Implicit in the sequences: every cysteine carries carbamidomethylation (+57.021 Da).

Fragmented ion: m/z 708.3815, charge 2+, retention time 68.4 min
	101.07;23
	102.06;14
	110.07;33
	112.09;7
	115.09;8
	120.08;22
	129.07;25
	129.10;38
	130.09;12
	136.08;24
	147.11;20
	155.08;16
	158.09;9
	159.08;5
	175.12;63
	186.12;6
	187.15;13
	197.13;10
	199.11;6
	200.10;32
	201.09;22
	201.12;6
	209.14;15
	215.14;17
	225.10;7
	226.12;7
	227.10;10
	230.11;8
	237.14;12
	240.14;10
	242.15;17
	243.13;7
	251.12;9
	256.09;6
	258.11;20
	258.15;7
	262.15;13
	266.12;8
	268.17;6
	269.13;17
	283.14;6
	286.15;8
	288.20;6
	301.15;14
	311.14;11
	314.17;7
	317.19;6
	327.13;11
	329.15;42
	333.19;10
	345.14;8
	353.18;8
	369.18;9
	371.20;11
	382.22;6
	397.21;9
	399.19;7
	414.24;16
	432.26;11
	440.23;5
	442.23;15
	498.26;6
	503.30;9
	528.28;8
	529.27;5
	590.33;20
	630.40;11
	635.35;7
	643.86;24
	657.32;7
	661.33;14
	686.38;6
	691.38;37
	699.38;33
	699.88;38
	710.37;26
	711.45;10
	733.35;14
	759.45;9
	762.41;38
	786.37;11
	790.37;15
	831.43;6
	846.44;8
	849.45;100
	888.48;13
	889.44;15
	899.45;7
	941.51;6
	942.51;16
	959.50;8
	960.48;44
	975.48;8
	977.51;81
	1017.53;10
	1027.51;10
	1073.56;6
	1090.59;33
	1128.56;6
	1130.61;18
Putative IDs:
- ERLEEELQTIR [near certain]
PTMs: none
Calculated monoisotopic mass: 1414.7416 Da
Explained intensity: 24%
Bonds covered: 10 of 10
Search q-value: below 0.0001
Source protein: Ketol-acid reductoisomerase, mitochondrial (ILV5, A0A1D8PPG7)
Measured neutral mass: 1414.748 Da
Stretches of unproven order: none
Interpreted peaks: y1 175.12; y2 288.20; y5 630.40; y6 759.45; y7 888.48; y8 1017.53; y9 1130.61; y10++ 643.86; b2 286.15; b4 528.28; b5 657.32; b6 786.37; b7 899.45; b8 1027.51; b9 1128.56; y1-NH3 158.09; y10-NH3++ 635.35; b2-NH3 269.13; a1 102.06; parent-H2O++ 699.38; parent-NH3++ 699.88; ELQ-H2O internal 353.18; ELQ internal 371.20; imm Q 101.07; imm R-NH3 112.09

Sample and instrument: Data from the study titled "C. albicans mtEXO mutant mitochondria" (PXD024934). The sample material stems from Candida albicans. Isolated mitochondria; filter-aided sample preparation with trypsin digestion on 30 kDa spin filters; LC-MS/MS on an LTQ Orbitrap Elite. Experimental condition: material: isolated mitochondria; extract: FASP trypsin digest. Digestion was done with trypsin. MS instrument: LTQ Orbitrap Elite | fragmentation: HCD.